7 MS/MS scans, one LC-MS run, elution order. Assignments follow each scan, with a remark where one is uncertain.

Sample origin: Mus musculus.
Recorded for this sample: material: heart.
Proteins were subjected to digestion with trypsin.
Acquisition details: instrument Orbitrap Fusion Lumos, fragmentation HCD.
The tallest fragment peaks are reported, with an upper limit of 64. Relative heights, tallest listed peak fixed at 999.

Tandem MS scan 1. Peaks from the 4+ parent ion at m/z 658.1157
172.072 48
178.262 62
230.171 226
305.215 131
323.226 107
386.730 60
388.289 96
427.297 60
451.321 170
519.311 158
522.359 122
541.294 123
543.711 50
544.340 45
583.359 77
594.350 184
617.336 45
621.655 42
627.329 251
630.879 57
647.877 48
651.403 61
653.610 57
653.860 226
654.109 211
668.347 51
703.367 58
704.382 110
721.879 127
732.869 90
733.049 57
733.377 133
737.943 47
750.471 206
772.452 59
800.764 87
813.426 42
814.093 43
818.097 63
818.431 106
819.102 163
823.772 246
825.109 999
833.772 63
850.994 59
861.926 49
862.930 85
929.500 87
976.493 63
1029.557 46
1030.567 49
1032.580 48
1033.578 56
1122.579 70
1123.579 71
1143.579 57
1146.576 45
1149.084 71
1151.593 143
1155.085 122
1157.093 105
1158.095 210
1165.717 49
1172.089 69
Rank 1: [TMTpro]-VDK[TMTpro]VDEERYDVEAK[TMTpro] plus a sodium ion in place of a proton (+21.982 Da), site not determined
ID confidence: highly likely, 90%
Fragment annotation:
* 305.215 = cleaved tag
* 451.321 = y1
* 519.311 = b2
* 522.359 = y2
* 583.359 = b5(2+)
* 627.329 = b10(3+)
* 647.877 = b6(2+)
* 651.403 = y3
* 653.610 = parent-H2O(4+)
* 653.860 = parent-NH3(4+)
* 654.109 = parent-NH3(4+) isotope
* 668.347 = y8(2+)
* 703.367 = b12(3+)
* 704.382 = y12(3+)
* 732.869 = y9(2+)
* 733.377 = y9(2+) isotope
* 750.471 = y4
* 1165.717 = b5

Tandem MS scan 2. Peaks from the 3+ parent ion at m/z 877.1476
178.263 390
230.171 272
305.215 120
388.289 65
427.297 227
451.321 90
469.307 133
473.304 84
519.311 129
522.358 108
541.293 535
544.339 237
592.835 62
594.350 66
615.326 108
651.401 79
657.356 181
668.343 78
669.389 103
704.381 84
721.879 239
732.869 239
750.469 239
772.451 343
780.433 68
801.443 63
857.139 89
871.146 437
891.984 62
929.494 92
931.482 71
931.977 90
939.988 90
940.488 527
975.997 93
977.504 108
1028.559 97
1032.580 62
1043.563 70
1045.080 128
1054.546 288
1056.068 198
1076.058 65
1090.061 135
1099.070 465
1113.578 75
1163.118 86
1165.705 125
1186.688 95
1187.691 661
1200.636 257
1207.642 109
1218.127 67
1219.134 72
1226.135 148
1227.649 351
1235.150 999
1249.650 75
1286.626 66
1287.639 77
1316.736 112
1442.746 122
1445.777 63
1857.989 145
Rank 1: [TMTpro]-VDK[TMTpro]VDEERYDVEAK[TMTpro] plus a sodium ion in place of a proton (+21.982 Da), site not determined
ID confidence: highly likely, 90%
Fragment annotation:
* 305.215 = cleaved tag
* 451.321 = y1
* 519.311 = b2
* 522.358 = y2
* 592.835 = y7(2+)
* 594.350 = b5(2+)
* 651.401 = y3
* 657.356 = y8(2+)
* 669.389 = int K[TMTpro]VD[Cation:Na]
* 704.381 = y12(3+)
* 721.879 = y9(2+)
* 750.469 = y4
* 801.443 = b8(2+)
* 871.146 = parent-H2O(3+)
* 931.482 = b10-H2O(2+)
* 931.977 = b10-NH3(2+)
* 940.488 = b10(2+)
* 1028.559 = y6
* 1054.546 = b12(2+)
* 1056.068 = y12(2+)
* 1090.061 = b13(2+)
* 1113.578 = y13(2+)
* 1187.691 = b5
* 1316.736 = b6
* 1442.746 = y9
* 1445.777 = b7

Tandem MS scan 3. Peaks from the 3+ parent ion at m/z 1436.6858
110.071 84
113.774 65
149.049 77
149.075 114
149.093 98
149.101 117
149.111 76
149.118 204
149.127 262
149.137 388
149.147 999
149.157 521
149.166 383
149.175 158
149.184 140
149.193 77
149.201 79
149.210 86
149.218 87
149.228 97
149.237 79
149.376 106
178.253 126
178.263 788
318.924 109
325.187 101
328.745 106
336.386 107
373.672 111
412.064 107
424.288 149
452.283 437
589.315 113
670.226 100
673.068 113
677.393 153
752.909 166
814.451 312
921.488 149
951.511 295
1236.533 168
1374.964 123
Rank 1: [TMTpro]-FPQHHPQ[Deamidated]VIDVDEVEETGVVFSYNTGSQQTC[Carbamidomethyl]ANNR
ID confidence: less likely, 30%
Close rivals: [TMTpro]-FPQHHPQVIDVDEVEETGVVFSYNTGSQQTC[Carbamidomethyl]ANNR via the M+1 peak (less likely, 20%); [TMTpro]-FPQHHPQVIDVDEVEETGVVFSYN[Deamidated]TGSQQTC[Carbamidomethyl]ANNR (less likely, 10%)
The extra dalton could be deamidation or an isotope peak.
Fragment annotation (first sequence):
* 110.071 = imm H
* 424.288 = a1
* 452.283 = b1
* 677.393 = b3
* 814.451 = b4
* 951.511 = b5
* 1236.533 = y11

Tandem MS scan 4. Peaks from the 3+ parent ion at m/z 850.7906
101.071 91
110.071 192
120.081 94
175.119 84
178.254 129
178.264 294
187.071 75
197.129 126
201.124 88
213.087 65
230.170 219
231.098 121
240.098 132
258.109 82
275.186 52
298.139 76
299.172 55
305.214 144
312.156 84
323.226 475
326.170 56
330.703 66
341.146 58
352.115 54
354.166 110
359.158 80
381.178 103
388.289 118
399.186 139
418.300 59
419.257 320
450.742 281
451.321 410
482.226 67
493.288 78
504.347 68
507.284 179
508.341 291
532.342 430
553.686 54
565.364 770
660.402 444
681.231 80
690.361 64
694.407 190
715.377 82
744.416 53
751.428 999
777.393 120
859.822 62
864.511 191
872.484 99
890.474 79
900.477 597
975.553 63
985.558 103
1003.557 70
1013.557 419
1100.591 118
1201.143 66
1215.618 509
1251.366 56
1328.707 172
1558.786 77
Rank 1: [TMTpro]-NLQE[Dehydrated]EISDLTEQLGEGGK[TMTpro]
ID confidence: about even, 45%
Close rivals: [TMTpro]-NLQEE[Dehydrated]ISDLTEQLGEGGK[TMTpro] (about even, 40%)
Too few site-determining ions to place the modification firmly.
Fragment annotation (first sequence):
* 101.071 = imm Q
* 187.071 = int GE
* 201.124 = int IS
* 213.087 = int TE-H2O
* 231.098 = int TE
* 240.098 = int QE[Dehydrated]
* 258.109 = int EQ
* 299.172 = int QLG
* 305.214 = cleaved tag
* 341.146 = int TEQ-H2O
* 354.166 = int E[Dehydrated]EI
* 359.158 = int TEQ
* 419.257 = b1
* 451.321 = y1
* 482.226 = int LQE[Dehydrated]E
* 504.347 = a2
* 508.341 = y2
* 532.342 = b2
* 565.364 = y3
* 660.402 = b3
* 694.407 = y4
* 751.428 = y5
* 864.511 = y6
* 872.484 = a5
* 890.474 = y14(2+)
* 900.477 = b5
* 975.553 = y7-NH3
* 985.558 = a6
* 1013.557 = b6
* 1100.591 = b7
* 1215.618 = b8
* 1328.707 = b9
* 1558.786 = b11

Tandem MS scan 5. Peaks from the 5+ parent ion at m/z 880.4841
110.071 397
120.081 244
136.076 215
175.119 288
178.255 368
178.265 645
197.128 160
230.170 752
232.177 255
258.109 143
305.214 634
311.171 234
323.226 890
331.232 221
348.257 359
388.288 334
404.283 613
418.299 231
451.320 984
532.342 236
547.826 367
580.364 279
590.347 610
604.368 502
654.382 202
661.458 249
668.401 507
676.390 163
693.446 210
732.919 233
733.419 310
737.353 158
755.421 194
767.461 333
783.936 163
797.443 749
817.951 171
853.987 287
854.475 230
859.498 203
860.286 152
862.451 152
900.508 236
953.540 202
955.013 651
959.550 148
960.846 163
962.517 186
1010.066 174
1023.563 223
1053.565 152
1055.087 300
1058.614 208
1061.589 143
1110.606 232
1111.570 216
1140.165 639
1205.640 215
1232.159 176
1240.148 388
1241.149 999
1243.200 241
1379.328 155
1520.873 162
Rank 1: [TMTpro]-ENK[TMTpro]NLQEEISDLTEQLGEGGK[TMTpro]N[Deamidated]VHELEK[TMTpro]
ID confidence: highly likely, 90%
Calculated mass: 4397.3708 Da; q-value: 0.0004; Order not shown by the fragments: E1-N4, S10-D11, L12-Q15, G17-N22, H24-E25
Fragment annotation:
* 110.071 = imm H
* 305.214 = cleaved tag
* 451.320 = y1
* 547.826 = b4(2+)
* 580.364 = y2
* 604.368 = b5(2+)
* 668.401 = b6(2+)
* 693.446 = y3
* 732.919 = b7(2+)
* 733.419 = b7(2+) isotope
* 797.443 = b8(2+)
* 853.987 = b9(2+)
* 953.540 = y12(2+)
* 955.013 = b11(2+)
* 959.550 = y5
* 1010.066 = y13(2+)
* 1053.565 = b13-NH3(2+)
* 1058.614 = y6

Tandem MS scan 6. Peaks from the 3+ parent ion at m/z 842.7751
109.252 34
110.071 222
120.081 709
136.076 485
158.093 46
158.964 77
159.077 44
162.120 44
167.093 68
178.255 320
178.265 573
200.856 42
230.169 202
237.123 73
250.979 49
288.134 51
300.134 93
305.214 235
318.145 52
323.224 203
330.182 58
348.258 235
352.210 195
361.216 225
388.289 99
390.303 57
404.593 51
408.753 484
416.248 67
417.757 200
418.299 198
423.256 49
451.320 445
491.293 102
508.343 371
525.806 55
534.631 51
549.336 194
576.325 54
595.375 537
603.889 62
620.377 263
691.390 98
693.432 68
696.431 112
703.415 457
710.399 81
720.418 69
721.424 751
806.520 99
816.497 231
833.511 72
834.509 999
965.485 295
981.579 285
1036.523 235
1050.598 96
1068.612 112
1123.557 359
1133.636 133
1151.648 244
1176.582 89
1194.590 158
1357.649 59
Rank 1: [TMTpro]-LMATLFSTYASAD[Dehydrated]TGDSGK[TMTpro]
ID confidence: about even, 45%
Close rivals: [TMTpro]-LMATLFSTYASADT[Dehydrated]GDSGK[TMTpro] (less likely, 35%)
Too few site-determining ions to place the modification firmly.
Fragment annotation (first sequence):
* 120.081 = imm F
* 136.076 = imm Y
* 159.077 = int AS
* 305.214 = cleaved tag
* 390.303 = a1
* 418.299 = b1
* 451.320 = y1
* 508.343 = y2
* 549.336 = b2
* 595.375 = y3
* 620.377 = b3
* 693.432 = a4
* 703.415 = b4-H2O
* 710.399 = y4
* 721.424 = b4
* 816.497 = b5-H2O
* 834.509 = b5
* 965.485 = y7
* 981.579 = b6
* 1036.523 = y8
* 1050.598 = b7-H2O
* 1068.612 = b7
* 1123.557 = y9
* 1151.648 = b8-H2O
* 1176.582 = y10-H2O
* 1194.590 = y10
* 1357.649 = y11

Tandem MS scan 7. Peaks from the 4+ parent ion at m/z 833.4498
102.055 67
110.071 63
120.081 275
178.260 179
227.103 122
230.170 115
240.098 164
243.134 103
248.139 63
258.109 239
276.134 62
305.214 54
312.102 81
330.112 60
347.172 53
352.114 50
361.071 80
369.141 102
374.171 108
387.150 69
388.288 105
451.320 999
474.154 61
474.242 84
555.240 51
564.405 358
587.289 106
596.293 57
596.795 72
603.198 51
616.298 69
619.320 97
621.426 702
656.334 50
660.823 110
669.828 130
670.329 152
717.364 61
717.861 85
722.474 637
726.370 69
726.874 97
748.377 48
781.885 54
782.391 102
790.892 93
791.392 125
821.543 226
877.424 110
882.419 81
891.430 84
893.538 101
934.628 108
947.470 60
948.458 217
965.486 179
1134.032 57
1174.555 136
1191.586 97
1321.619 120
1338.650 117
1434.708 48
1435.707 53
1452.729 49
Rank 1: QFAPIHAEAPEFIEMSVEQEILVTGIK[TMTpro]
ID confidence: almost certain, 99%
Calculated mass: 3329.7542 Da; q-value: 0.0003; Order not shown by the fragments: Q1-F2, P4-A9, P10-E11, M15-I21
Fragment annotation:
* 102.055 = imm E
* 110.071 = imm H
* 120.081 = imm F
* 227.103 = int PE
* 240.098 = int EQ-H2O
* 243.134 = int IE
* 248.139 = a2
* 258.109 = int EQ
* 276.134 = b2
* 305.214 = cleaved tag
* 347.172 = b3
* 369.141 = int EQE-H2O
* 374.171 = int PEF
* 387.150 = int EQE
* 451.320 = y1
* 474.242 = b9-H2O(2+)
* 564.405 = y2
* 587.289 = b11-H2O(2+)
* 596.293 = b11(2+)
* 596.795 = b11(2+) isotope
* 616.298 = int PEFIE
* 619.320 = int PIHAEA
* 621.426 = y3
* 660.823 = b12-H2O(2+)
* 669.828 = b12(2+)
* 670.329 = b12(2+) isotope
* 717.364 = b13-H2O(2+)
* 717.861 = b13-NH3(2+)
* 722.474 = y4
* 726.370 = b13(2+)
* 726.874 = b13(2+) isotope
* 748.377 = b7-NH3
* 781.885 = b14-H2O(2+)
* 790.892 = b14(2+)
* 791.392 = b14(2+) isotope
* 821.543 = y5
* 877.424 = b8-NH3
* 934.628 = y6
* 947.470 = b9-H2O
* 948.458 = b9-NH3
* 965.486 = b9
* 1134.032 = b20-NH3(2+)
* 1174.555 = b11-NH3
* 1191.586 = b11
* 1321.619 = b12-NH3
* 1338.650 = b12
* 1434.708 = b13-NH3
* 1435.707 = b13-NH3 isotope